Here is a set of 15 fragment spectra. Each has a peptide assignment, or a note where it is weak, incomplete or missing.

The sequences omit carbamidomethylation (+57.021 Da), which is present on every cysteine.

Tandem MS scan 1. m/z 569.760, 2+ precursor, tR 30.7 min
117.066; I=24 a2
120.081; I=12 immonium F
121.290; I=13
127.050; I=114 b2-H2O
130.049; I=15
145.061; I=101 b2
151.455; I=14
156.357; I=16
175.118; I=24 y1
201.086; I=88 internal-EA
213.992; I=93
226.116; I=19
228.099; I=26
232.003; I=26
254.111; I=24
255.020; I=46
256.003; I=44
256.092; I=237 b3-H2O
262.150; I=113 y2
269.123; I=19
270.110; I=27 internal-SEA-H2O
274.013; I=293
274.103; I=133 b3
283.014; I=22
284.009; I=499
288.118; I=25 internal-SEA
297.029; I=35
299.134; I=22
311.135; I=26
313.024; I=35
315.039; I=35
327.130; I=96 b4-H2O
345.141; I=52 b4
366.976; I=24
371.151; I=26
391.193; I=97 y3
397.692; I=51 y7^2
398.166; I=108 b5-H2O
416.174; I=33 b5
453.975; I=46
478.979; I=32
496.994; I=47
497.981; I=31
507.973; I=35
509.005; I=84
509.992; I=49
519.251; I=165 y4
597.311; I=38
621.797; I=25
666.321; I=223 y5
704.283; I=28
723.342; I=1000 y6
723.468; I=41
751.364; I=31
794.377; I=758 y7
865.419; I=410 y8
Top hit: GSEAAGFQESR, probability 99%
Modifications: none
Chemical formula: C46H71N15O19
Measured neutral mass: 1137.505 Da
Residues whose order the peaks leave open: G1-S2

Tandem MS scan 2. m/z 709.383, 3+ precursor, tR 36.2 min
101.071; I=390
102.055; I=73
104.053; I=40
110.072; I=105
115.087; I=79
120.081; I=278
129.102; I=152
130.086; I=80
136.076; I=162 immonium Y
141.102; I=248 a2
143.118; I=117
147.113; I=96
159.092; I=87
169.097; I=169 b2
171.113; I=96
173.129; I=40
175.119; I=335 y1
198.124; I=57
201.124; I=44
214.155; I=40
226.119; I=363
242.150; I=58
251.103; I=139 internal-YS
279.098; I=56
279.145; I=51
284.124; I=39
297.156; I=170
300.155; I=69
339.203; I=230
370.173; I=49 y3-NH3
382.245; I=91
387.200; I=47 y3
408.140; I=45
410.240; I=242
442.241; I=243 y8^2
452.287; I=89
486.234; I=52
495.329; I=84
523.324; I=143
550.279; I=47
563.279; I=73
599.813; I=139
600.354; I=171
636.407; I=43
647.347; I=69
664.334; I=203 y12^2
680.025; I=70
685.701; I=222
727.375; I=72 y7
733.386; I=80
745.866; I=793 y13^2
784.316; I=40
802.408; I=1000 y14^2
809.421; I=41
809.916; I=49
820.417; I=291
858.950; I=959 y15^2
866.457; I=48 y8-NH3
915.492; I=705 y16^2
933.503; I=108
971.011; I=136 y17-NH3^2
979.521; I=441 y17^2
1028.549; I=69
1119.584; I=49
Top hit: APKLLIYSNNQ(deam)RPSGVPDR, probability 60% / APKLLIYSN(deam)NQRPSGVPDR, probability 20% / APKLLIYSNN(deam)QRPSGVPDR, probability 15%
The peaks do not settle the modification site.
Measured neutral mass: 2125.127 Da

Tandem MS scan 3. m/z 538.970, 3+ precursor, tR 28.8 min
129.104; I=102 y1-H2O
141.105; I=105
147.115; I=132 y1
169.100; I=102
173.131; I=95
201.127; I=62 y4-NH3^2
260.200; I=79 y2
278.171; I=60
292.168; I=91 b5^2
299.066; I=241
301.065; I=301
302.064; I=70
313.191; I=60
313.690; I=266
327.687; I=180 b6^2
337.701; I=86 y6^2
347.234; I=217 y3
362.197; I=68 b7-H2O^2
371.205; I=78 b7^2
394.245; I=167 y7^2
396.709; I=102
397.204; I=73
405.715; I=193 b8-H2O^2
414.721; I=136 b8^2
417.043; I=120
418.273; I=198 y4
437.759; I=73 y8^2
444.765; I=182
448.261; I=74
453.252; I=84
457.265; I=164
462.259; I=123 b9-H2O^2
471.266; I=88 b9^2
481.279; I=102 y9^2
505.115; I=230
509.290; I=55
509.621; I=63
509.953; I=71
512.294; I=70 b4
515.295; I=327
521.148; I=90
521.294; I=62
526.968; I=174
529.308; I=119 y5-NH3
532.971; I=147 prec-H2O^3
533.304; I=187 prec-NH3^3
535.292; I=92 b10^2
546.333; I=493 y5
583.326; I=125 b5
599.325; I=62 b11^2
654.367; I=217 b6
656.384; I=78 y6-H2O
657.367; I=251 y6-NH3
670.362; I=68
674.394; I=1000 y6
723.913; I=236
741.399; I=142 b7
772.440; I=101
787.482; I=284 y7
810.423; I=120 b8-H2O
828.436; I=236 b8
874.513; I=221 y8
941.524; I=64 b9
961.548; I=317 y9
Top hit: NIRQAASSLQQASLK, probability 99%
Modifications: none
Chemical formula: C67H119N23O23
Measured neutral mass: 1613.888 Da
Residues whose order the peaks leave open: N1-Q4

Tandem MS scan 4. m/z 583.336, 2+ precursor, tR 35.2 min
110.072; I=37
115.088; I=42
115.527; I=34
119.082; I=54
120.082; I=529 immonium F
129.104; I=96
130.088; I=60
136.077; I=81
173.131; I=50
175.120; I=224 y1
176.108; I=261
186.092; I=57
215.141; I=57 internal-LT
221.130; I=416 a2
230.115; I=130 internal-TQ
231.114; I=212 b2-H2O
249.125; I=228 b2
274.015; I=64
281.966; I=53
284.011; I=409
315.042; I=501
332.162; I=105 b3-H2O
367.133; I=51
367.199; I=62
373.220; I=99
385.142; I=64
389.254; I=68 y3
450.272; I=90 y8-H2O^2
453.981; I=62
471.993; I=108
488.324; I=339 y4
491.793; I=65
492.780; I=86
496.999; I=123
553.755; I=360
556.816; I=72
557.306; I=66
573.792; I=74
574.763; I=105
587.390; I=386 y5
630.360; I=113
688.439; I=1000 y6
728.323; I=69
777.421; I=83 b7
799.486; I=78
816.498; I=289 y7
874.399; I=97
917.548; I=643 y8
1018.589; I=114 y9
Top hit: FTTQTVVLTR, probability 99%
Modifications: none
Chemical formula: C52H88N14O16
Measured neutral mass: 1164.657 Da
Residues whose order the peaks leave open: L8-T9

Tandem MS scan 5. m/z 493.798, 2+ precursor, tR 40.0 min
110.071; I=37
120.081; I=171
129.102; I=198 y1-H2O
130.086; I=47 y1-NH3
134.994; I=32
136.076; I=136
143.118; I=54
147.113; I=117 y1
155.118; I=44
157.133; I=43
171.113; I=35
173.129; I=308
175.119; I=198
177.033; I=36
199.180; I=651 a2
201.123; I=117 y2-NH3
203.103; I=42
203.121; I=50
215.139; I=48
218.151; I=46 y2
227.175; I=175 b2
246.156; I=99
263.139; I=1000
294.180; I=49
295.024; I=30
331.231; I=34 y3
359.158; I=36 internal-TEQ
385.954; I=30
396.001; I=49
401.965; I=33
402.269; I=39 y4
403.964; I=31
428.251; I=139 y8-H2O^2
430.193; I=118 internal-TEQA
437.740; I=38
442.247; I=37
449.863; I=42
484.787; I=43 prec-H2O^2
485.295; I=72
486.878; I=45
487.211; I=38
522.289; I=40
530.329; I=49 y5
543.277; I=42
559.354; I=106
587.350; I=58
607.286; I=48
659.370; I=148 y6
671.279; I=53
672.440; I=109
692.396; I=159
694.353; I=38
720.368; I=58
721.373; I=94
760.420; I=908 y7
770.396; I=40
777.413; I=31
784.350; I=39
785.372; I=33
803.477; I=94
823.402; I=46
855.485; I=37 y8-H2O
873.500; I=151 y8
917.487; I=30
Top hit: LLTEQALAK, probability 99%
Modifications: none
Chemical formula: C44H79N11O14
Measured neutral mass: 985.581 Da
Residues whose order the peaks leave open: none

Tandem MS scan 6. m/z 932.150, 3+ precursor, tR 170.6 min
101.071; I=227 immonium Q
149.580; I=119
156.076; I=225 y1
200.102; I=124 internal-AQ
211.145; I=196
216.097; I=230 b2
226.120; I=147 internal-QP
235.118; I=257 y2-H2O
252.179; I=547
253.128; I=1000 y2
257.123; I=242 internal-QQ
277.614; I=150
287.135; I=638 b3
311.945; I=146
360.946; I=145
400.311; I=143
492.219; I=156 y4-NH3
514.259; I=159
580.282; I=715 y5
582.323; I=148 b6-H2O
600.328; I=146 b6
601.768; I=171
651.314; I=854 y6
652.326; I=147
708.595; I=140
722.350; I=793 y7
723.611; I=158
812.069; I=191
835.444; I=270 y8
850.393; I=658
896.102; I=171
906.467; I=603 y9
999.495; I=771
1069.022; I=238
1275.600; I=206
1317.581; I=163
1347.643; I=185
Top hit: TNALTVQQLTAAQQQQYALAAAQQPH selected as M+1, probability 85%
Modifications: none
Chemical formula: C120H193N37O40
Measured neutral mass: 2793.428 Da (M+1 peak)
Residues whose order the peaks leave open: T1-N2, L4-V6, Q7-Y17, A22-Q24

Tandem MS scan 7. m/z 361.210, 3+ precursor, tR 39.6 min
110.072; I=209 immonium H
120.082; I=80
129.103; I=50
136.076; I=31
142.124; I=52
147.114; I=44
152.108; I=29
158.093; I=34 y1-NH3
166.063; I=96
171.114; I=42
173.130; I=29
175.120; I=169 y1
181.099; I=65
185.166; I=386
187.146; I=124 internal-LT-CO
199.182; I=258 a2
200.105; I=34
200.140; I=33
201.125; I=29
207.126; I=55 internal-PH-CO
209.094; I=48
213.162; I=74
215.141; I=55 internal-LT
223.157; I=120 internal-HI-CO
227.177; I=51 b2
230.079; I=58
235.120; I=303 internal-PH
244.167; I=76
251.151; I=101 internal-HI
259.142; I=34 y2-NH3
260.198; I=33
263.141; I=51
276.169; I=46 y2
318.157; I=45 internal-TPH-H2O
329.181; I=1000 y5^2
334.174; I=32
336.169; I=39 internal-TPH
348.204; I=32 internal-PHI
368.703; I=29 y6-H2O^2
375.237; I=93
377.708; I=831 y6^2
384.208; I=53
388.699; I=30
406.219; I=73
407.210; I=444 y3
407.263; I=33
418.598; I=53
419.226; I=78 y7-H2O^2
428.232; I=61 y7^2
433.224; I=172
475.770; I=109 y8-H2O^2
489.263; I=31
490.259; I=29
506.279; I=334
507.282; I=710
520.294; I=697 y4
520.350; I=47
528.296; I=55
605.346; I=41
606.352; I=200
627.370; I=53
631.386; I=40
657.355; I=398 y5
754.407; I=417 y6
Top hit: ILTPHIMTR, probability 90%
Modifications: none
Chemical formula: C48H84N14O12S
Measured neutral mass: 1080.608 Da
Residues whose order the peaks leave open: none

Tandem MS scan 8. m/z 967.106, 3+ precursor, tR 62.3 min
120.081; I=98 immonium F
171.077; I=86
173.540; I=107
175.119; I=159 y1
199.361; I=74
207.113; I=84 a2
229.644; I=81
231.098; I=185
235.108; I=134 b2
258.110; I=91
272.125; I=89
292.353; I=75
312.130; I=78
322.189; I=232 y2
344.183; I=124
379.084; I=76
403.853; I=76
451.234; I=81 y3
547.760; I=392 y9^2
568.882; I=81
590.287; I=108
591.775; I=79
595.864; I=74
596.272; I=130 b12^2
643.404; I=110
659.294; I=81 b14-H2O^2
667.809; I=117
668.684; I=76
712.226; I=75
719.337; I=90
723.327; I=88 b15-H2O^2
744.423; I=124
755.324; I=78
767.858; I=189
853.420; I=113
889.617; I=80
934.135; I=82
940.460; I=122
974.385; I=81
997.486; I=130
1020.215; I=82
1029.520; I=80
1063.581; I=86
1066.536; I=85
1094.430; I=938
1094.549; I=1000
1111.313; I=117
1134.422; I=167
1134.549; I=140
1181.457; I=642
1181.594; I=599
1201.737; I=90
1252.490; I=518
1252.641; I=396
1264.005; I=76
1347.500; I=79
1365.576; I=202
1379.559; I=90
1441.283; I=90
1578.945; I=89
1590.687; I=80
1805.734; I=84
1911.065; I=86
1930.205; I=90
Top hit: SFVM(ox)HTSAGAEGSGQALASPGSCLEEFR, probability 60%
Measured neutral mass: 2898.296 Da

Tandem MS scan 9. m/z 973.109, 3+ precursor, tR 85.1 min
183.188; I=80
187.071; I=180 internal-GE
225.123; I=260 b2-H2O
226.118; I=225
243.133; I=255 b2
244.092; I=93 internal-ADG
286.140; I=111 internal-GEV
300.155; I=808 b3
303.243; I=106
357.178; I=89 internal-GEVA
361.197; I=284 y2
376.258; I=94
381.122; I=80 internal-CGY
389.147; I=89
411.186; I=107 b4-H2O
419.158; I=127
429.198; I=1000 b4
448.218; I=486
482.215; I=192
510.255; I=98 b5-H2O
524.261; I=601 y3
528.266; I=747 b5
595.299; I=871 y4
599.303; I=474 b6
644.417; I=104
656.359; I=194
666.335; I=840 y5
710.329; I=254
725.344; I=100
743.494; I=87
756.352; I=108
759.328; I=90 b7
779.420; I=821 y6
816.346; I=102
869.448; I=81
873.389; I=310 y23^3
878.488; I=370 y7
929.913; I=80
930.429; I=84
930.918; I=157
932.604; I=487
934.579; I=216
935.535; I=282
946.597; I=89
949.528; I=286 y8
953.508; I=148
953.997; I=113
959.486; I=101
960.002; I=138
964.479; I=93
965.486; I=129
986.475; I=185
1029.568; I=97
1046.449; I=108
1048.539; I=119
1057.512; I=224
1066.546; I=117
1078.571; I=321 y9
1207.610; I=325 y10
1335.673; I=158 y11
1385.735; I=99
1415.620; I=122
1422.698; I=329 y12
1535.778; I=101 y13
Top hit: (ac)-SLGEVACGYADGCLSQEEAVLAAYWR, probability 99%
Modifications: acetylation on the N-terminus
Chemical formula: C126H189N33O43S2
Measured neutral mass: 2916.305 Da
Residues whose order the peaks leave open: S1-L2, G8-C13, W25-R26

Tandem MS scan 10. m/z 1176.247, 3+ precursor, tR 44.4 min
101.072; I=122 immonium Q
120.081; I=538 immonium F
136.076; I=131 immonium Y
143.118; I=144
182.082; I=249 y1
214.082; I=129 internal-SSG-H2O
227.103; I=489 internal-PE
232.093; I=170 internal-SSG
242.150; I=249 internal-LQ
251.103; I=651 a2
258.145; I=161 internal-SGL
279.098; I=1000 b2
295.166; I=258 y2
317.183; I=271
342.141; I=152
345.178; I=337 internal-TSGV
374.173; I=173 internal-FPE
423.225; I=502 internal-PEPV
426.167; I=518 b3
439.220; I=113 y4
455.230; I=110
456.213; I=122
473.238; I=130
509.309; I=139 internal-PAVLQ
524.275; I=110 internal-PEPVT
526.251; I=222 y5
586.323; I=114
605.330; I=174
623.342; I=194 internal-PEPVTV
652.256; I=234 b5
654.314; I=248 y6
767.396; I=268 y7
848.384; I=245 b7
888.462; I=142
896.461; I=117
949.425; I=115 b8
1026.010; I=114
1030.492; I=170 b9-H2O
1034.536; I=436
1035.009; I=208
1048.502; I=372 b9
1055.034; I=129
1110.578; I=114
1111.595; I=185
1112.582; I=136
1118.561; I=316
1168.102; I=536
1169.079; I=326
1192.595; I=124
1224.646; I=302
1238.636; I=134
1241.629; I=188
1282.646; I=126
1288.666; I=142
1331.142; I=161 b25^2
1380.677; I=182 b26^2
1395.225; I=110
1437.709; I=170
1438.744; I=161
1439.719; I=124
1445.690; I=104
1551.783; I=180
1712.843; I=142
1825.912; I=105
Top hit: DYFPEPVTVSWNSGALTSGVHTFPAVLQSSGLY, probability 90%
Modifications: none
Chemical formula: C163H236N38O50
Measured neutral mass: 3525.719 Da
Residues whose order the peaks leave open: D1-Y2, P4-E5, P6-V7, S10-A25, S30-G31

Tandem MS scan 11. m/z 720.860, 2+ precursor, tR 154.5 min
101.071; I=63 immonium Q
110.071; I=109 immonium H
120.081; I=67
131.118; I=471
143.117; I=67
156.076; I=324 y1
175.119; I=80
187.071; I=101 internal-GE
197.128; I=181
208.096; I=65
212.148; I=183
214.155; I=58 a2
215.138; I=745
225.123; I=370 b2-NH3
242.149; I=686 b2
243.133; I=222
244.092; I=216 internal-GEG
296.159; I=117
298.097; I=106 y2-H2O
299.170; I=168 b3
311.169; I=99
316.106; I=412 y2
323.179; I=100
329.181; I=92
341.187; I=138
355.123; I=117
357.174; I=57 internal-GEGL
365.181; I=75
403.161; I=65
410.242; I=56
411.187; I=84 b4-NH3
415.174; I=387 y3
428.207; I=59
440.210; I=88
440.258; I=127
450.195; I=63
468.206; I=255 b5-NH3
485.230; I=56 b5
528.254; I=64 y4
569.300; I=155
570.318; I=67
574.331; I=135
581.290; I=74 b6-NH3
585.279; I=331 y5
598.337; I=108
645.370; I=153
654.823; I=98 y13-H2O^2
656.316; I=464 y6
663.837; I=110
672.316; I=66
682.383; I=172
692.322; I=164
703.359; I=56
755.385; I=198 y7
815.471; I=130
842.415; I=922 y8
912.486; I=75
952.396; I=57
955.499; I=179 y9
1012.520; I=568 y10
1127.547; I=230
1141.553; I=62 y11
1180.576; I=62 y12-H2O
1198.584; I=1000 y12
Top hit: LQGEGLSVAGIVCH selected as M+1, probability 90%
Modifications: only the fixed ones
Chemical formula: C61H102N18O20S
Measured neutral mass: 1439.705 Da (M+1 peak)
Residues whose order the peaks leave open: L1-Q2

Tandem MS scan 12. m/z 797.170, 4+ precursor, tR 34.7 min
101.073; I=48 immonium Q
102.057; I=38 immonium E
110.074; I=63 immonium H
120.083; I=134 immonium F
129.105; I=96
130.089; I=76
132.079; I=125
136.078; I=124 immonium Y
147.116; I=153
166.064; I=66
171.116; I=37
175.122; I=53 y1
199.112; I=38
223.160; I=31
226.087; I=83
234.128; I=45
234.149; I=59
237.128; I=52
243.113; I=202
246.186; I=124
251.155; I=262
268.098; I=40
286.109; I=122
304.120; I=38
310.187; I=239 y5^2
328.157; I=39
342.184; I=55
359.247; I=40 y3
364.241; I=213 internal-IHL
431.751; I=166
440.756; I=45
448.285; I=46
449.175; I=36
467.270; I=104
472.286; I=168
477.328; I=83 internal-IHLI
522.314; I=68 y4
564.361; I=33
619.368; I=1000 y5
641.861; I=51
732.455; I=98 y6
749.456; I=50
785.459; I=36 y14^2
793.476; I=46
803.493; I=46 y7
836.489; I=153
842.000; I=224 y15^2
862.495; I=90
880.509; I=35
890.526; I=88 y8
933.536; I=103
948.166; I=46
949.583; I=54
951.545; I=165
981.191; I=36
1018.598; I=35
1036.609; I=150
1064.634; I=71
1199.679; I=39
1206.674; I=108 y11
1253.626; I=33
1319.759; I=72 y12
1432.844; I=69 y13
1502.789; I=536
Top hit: (ac)-PTGTTEFWLGNEKIHLISTQSAIPYALR, probability 90%
Modifications: acetylation on the N-terminus
Chemical formula: C146H225N37O43
Measured neutral mass: 3184.651 Da
Residues whose order the peaks leave open: P1-K13, S18-Q20, A26-L27

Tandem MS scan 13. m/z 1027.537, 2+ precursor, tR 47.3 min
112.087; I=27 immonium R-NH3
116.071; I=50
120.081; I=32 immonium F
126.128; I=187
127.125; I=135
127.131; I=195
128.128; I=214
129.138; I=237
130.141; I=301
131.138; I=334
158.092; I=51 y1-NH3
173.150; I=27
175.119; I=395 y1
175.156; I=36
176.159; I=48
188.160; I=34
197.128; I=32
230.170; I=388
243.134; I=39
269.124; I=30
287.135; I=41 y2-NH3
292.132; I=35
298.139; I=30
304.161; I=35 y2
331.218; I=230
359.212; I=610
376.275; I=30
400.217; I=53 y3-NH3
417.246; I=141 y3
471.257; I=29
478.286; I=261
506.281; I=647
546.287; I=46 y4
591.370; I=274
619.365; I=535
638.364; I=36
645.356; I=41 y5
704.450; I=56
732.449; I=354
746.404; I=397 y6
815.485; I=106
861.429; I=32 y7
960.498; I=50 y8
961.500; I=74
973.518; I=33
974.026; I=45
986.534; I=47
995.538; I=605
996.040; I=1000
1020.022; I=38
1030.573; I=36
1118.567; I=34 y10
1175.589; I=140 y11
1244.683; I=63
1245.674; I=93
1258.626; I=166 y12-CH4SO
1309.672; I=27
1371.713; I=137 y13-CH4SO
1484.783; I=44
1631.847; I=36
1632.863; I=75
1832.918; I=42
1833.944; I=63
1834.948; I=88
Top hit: TKEFILM(ox)GGTVDTVELER, probability 90%
Modifications: oxidation on M7
Chemical formula: C89H148N22O31S
Measured neutral mass: 2053.059 Da
Residues whose order the peaks leave open: T1-M7, G9-T10

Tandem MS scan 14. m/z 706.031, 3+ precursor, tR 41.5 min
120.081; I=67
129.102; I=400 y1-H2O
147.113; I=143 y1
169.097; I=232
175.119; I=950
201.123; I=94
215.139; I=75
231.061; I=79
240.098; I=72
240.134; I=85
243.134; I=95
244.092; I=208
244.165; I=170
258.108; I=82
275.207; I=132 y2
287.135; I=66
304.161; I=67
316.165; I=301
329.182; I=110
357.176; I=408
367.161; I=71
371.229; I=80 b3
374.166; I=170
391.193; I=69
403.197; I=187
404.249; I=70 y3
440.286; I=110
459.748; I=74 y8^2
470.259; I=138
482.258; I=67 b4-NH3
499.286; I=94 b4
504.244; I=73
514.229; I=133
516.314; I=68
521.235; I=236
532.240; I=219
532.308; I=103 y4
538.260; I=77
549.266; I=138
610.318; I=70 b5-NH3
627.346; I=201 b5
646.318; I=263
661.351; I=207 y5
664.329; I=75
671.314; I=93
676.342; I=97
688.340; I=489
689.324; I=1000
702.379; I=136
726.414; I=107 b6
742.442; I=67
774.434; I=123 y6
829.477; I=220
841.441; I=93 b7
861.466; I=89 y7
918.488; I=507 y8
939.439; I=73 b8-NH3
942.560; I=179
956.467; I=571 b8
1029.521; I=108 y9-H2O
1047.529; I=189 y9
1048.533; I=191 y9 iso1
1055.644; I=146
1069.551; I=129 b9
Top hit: KLEQQVDDLEGSLEQEKK, probability 99%
Modifications: none
Chemical formula: C89H150N24O35
Measured neutral mass: 2115.071 Da
Residues whose order the peaks leave open: K1-E3

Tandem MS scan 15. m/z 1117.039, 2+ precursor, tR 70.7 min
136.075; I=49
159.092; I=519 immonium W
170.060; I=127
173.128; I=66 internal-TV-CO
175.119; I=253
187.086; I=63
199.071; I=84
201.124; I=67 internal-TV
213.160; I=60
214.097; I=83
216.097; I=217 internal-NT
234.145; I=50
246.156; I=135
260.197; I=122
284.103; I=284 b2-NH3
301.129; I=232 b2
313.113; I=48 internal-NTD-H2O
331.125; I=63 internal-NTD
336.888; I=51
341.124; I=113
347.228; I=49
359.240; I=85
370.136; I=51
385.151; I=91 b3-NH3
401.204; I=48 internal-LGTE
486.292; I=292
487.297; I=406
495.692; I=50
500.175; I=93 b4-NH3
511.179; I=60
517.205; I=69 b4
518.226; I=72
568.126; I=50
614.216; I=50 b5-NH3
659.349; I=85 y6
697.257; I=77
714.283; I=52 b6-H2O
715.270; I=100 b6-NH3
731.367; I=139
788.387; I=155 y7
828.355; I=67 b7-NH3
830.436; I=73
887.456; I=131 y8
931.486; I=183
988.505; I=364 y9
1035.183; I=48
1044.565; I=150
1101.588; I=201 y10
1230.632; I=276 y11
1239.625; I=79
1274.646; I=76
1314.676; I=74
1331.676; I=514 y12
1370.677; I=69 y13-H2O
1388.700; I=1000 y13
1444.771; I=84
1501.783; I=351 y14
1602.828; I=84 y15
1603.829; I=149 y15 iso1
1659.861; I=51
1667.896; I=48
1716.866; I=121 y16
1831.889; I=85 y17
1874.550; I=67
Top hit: WNTDNTLGTEITVEDQLARG, probability 99%
Modifications: none
Chemical formula: C94H149N27O36
Measured neutral mass: 2232.063 Da
Residues whose order the peaks leave open: W1-N2, D15-G20

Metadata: The biological source of the sample is Homo sapiens. Precursors were fragmented using HCD.